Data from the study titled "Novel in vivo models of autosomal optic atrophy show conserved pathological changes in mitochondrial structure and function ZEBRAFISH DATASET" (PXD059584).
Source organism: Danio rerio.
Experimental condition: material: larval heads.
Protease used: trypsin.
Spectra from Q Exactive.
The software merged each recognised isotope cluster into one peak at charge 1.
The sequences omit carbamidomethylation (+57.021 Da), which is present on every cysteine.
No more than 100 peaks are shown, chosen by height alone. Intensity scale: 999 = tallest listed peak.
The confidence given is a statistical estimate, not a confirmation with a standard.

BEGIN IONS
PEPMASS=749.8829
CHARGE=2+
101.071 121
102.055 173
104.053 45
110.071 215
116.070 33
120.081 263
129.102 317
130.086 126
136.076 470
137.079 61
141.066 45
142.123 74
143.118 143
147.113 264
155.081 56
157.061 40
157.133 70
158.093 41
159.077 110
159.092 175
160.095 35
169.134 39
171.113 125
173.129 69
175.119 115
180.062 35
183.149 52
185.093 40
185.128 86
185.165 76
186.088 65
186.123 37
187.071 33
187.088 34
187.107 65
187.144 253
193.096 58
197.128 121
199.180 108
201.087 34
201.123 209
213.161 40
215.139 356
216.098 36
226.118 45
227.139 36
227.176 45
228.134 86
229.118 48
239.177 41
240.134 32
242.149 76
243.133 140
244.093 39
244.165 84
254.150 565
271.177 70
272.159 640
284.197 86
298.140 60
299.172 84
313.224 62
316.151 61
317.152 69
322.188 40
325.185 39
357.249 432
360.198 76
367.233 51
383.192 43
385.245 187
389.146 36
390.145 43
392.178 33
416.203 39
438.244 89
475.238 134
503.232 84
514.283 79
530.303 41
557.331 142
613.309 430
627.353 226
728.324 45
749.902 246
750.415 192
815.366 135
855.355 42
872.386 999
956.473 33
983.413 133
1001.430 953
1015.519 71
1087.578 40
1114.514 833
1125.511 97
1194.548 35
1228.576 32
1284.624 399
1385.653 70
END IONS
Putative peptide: ITGLLEGSDYQFR
Certainty: firm
Other contenders: none in contention
Modifications: none | Molecular formula: C67H103N17O22 | Mass error: +3.3 ppm | Intensity explained: 63% | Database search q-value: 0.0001 | Protein: Titin isoform X1 (ttn.2, A0AC58GHF7) | Residues: 27998-28010 | Neutral mass: 1497.751 Da
Fragment annotation: imm Q 101.07, imm E 102.06, imm F 120.08, imm Y 136.08, imm Y M+1 137.08, int TG-H2O 141.07, int GL-CO 143.12, y(1)-NH3 158.09, int TG 159.08, int GL 171.11, y(1) 175.12, int EG 187.07, a(2) 187.14, b(2)-H2O 197.13, int LL-CO 199.18, b(2) 215.14, int LL 227.18, int LE 243.13, a(3) 244.17, b(3)-H2O 254.15, b(3) 272.16, int GLL 284.20, y(2) 322.19, a(4) 357.25, b(4)-H2O 367.23, b(4) 385.25, y(4) 613.31, y(6) 815.37, y(7)-NH3 855.36, y(7) 872.39, y(8)-H2O 983.41, y(8) 1001.43, y(9) 1114.51, y(11) 1284.62, y(12) 1385.65